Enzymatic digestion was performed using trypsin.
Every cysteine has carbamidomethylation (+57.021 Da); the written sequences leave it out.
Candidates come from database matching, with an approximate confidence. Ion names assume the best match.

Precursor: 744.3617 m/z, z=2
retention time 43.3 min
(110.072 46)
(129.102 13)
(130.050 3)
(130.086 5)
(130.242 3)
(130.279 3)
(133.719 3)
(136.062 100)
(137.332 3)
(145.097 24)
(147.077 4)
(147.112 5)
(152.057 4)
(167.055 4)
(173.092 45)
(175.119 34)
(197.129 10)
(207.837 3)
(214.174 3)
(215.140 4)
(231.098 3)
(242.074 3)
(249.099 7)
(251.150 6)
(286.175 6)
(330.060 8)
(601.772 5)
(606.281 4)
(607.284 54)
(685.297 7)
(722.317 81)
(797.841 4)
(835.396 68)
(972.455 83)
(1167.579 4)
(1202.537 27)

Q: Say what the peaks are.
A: y1 at 175.119, y5 at 607.284, y6 at 722.317, y7 at 835.396, y8 at 972.455, y10 at 1202.537, y10++ at 601.772, b2 at 173.092, b3 at 286.175, a2 at 145.097, internal-LT-H2O at 197.129, internal-LT at 215.140, internal-TE at 231.098, internal-HL at 251.150, H immonium at 110.072

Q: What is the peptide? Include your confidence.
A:
1. TALTEHLDTMAER, probability 99%

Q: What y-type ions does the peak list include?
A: y1, y5, y6, y7, y8 and y10.

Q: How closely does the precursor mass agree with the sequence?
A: From the calculated m/z, 744.3616, an error of +0.2 ppm follows.

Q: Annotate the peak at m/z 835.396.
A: m/z 835.396 is identified as y7, representing the last 7 residues (LDTMAER), charge 1+.

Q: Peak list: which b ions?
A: b2 and b3.